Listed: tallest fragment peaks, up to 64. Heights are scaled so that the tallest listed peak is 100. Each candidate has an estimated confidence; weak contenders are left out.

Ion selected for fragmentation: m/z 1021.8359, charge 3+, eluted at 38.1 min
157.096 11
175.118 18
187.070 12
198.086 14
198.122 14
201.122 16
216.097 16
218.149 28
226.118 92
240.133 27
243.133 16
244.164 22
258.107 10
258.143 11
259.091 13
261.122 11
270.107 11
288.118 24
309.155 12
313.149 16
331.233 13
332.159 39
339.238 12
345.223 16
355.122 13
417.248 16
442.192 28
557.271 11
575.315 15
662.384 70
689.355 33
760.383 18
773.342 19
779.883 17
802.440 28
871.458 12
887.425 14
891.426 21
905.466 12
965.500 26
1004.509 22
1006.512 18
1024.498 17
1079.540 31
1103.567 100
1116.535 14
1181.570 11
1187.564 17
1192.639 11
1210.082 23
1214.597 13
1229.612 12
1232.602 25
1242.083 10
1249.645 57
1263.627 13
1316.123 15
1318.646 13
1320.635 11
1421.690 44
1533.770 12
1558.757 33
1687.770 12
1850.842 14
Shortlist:
  MAPQPLKEEYMLTGELEPTNEPYAIAK (90%)
Modifications: none | Monoisotopic mass: 3062.4981 Da | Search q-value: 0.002 | Protein match: GDP-L-fucose synthase (fcl, A5FN44) | Species: Flavobacterium johnsoniae | Neutral mass: 3062.486 Da | Residues the ladder does not order: M1-Q4, P5-E9, M11-L16, N20-E21, P22-A24, A26-K27
Peaks accounted for: 218.149 is y2; 331.233 is y3; 662.384 is y6; 905.466 is y8; 1006.512 is y9; 1103.567 is y10; 1232.602 is y11; 1318.646 is y23²⁺; 1024.498 is b9; 1187.564 is b10; 201.122 is y2-NH3; 1214.597 is y11-H2O; 270.107 is internal TGE-H2O; 288.118 is internal TGE; 313.149 is internal PTN; 332.159 is internal PYA; 339.238 is internal PLK; 442.192 is internal EPTN; 760.383 is internal PLKEEY

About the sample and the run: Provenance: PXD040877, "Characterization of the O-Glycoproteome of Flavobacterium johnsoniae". The sample was sourced from Flavobacterium johnsoniae UW101. Experimental condition: strain: UW101; material: soluble fraction; extract: SDS-PAGE gel bands, trypsin digest. Proteins were proteolysed with trypsin. Spectra from Orbitrap Fusion Lumos.